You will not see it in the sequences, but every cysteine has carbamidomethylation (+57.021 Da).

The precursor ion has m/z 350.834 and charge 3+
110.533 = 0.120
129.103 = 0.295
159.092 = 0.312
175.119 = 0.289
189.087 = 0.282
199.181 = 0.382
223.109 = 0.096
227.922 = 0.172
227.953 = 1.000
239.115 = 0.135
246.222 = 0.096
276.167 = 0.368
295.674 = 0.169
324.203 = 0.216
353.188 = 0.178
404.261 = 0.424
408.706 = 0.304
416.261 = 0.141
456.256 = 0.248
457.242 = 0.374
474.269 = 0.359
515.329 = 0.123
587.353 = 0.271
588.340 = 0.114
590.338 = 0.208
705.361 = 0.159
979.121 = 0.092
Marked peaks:
y1 +R: 175.119
y2 +T: 276.167
y3 +K: 404.261
y4 +W: 590.338
y4(2+): 295.674
y5 +D: 705.361
y5(2+): 353.188
y6-H2O(2+): 408.706
a2: 189.087
imm W: 159.092
Proposed peptide: SEEDWKTR (99%)
Mods: none | Monoisotopic mass: 1049.4778 Da | Bonds covered: 5 of 7 | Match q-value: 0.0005 | Neutral mass: 1049.480 Da | Order taken from the database: S1-E3

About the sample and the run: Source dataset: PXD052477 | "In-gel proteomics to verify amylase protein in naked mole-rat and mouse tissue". Species listed for the study: Mus musculus and Heterocephalus glaber. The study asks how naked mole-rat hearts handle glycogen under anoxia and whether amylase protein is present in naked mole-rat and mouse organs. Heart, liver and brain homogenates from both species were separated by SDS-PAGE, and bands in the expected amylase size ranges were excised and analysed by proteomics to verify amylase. Experimental condition: extract: in-gel tryptic digest. Proteins were proteolysed with trypsin. For these measurements the instrument was Orbitrap Exploris 480 and fragmentation was done by HCD.